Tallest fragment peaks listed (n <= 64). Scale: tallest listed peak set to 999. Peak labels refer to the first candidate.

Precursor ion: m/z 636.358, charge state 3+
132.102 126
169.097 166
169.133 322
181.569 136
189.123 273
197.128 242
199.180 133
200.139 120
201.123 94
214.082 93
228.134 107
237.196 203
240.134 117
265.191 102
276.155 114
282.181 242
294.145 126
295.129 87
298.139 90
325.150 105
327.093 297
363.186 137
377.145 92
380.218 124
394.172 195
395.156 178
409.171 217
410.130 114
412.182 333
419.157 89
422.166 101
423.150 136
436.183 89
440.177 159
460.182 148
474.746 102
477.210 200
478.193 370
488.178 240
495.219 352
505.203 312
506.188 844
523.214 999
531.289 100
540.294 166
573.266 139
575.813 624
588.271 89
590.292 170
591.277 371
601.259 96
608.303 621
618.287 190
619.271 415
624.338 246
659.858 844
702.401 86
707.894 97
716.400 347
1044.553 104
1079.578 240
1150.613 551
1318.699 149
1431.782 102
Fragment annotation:
y1 132.102
y2 189.123
y3 276.155
y4 363.186
b2 200.139
b10 1079.578
b10²⁺ 540.294
b11 1150.613
b11²⁺ 575.813
b12²⁺ 624.338
b13 1318.699
b13²⁺ 659.858
b14 1431.782
b14²⁺ 716.400
b3-NH3 282.181
b9-H2O²⁺ 474.746
b10-H2O²⁺ 531.289
b14-NH3²⁺ 707.894
internal APA 240.134
Peptide call: KAVDHINSTIAPALISSGL (prob. 99%)
Modified residues: none | Elemental formula: C84H143N23O27 | Calculated monoisotopic mass: 1906.0524 Da | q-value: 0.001 | Protein's organism: Homo sapiens | Neutral mass: 1906.052 Da

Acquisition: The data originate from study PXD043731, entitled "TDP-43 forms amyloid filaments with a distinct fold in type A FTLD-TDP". Source species: Homo sapiens. Proteolysis: chymotrypsin. The measurements used Orbitrap Eclipse as the mass spectrometer and HCD for fragmentation.